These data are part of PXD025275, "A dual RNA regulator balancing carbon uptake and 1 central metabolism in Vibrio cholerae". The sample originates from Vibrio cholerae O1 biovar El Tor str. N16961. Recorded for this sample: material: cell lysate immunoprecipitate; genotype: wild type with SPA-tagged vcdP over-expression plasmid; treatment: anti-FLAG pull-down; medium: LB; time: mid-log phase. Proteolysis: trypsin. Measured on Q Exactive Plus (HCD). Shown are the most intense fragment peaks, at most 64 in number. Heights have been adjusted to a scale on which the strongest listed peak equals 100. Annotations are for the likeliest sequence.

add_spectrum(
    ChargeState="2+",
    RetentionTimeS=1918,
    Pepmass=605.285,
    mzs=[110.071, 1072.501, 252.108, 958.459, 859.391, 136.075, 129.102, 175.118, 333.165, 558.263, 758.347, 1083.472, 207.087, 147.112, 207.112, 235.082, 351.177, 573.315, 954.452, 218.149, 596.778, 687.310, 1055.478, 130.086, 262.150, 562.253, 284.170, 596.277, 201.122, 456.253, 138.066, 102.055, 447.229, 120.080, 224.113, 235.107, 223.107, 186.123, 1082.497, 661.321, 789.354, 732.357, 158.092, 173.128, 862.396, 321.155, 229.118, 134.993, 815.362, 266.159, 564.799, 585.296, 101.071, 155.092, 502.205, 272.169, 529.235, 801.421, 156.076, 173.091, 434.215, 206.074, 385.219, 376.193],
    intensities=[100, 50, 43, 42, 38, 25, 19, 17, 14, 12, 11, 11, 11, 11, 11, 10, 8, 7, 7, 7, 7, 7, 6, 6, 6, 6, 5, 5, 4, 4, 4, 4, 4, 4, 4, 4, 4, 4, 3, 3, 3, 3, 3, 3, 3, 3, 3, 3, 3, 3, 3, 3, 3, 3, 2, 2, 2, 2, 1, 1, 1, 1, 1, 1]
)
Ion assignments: {"y1 +R": 175.118, "y4 +GYY": 558.263, "y5 +E": 687.310, "y6 +A": 758.347, "y7 +T": 859.391, "y8 +V": 958.459, "y9 +N": 1072.501, "b2 +HN": 252.108, "b3 +V": 351.177, "y1-NH3": 158.092, "y2-NH3": 321.155, "y9-NH3": 1055.478, "b2-NH3": 235.082, "b3-H2O": 333.165, "b4-H2O": 434.215, "a2": 224.113, "parent-H2O 2+": 596.277, "internal TA": 173.091, "internal VT-CO": 173.128, "internal VT": 201.122, "immonium E": 102.055, "immonium H": 110.071, "immonium Y": 136.075, "parent-H2O 2+ 13C": 596.778}
Peptide: HNVTAEGYYR (high)
Chemical formula: C53H76N16O17 | Matched intensity: 69% | Bond coverage: 7 of 9 | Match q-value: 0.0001 | Order not fixed by the main ion series: G7-Y9